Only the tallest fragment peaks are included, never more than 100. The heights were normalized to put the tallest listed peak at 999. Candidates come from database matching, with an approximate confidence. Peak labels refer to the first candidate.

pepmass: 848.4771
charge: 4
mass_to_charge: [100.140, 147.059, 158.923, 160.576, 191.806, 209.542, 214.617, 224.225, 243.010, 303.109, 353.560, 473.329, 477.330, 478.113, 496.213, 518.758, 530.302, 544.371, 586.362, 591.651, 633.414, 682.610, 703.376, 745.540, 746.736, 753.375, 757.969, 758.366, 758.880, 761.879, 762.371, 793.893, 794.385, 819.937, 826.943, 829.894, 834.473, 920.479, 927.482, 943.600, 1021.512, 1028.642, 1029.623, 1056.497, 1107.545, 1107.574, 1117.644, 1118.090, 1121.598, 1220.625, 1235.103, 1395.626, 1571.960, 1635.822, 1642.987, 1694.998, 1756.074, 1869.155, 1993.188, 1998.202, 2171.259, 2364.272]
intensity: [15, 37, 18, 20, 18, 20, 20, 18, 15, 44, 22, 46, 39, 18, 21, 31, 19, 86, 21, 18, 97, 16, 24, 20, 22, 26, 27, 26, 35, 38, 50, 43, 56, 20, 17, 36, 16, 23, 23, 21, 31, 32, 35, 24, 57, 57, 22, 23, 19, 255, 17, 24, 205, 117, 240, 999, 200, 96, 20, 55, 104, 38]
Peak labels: int C[Propionamide]Q (303.109), y2 (477.330), b7++ (518.758), y4 (633.414), b4 (703.376), b11-NH3++ (753.375), y10++ (757.969), b11++ (761.879), y8 (1028.642), b8 (1107.545), b9 (1220.625), y11 (1571.960), b12 (1635.822), y12 (1642.987), y13 (1756.074), y14 (1869.155), y16 (2171.259)
Top hit: SK[TMT6plex]EEAFDAIC[Propionamide]QLIAGK[TMT6plex]EPANIGVTK[TMT6plex]
P(correct): 99%
Elemental formula: C142[13C]12H255N34[15N]3O45S
Monoisotopic mass: 3389.8837 Da
Cleavages seen: 12 of 24
Taxon: Mus musculus
Order not fixed by the main ion series: S1-E4, A5-D7, C10-Q11, K16-E17, P18-I21, G22-V23, T24-K25

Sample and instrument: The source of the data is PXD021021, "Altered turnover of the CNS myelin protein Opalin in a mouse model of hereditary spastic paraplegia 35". The sample was sourced from Mus musculus. Sample conditions: material: brain myelin; mixed conditions: wild type and FA2H knockout at 6, 13 and 17 months. The peptides come from proteins digested with trypsin. Instrument = LTQ Orbitrap Velos. Processing: isotope clusters collapsed and converted to charge 1; other peaks left as measured.